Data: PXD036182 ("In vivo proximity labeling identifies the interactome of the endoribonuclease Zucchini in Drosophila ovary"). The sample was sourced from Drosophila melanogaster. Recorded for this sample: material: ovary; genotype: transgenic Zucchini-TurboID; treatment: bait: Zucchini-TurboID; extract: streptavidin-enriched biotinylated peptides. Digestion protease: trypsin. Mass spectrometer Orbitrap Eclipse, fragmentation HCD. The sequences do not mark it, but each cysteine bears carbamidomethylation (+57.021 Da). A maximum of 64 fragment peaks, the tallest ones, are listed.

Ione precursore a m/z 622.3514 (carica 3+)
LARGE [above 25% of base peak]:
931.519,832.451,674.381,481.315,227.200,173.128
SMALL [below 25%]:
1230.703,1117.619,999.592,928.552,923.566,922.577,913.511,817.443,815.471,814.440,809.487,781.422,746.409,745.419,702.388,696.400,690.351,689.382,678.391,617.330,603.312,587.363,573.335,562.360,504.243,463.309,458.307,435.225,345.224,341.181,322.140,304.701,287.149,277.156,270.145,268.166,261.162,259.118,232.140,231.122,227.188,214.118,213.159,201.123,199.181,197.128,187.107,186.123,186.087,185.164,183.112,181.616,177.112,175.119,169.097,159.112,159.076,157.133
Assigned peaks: {"175.119": "y1", "232.140": "y2", "345.224": "y3", "458.307": "y4", "573.335": "y5", "674.381": "y6", "745.419": "y7", "832.451": "y8", "931.519": "y9", "1117.619": "y11", "1230.703": "y12", "201.123": "b2", "814.440": "y8-H2O", "913.511": "y9-H2O", "183.112": "b2-H2O", "270.145": "b3-H2O", "341.181": "b4-H2O", "504.243": "b5-H2O", "617.330": "b6-H2O", "817.443": "b8-H2O", "173.128": "a2", "159.076": "internal SA", "159.112": "internal SV-CO", "169.097": "internal SV-H2O", "187.107": "internal SV", "277.156": "internal YL", "322.140": "internal SAY", "435.225": "internal LSAY"}
Proposed peptide: SLSAYLLSVVSATDLIGR, firm
Modifications: none
Elemental formula: C83H141N21O27
Calculated mass: 1864.0306 Da
Mass error: +1.0 ppm
Bond coverage: 12 of 17
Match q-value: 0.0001
From protein: Hermes, isoform A (hrm, Q7JWI7)
Protein positions: 490-507
Looks chimeric with: DIRPLTLLANVDYALLDLRGNK, charge 4, m/z 621.61; its peaks: y5 587.363, b6 696.400, y6 702.388, b7 809.487, y7 815.471, b8 922.577, y8 928.552, y9 999.592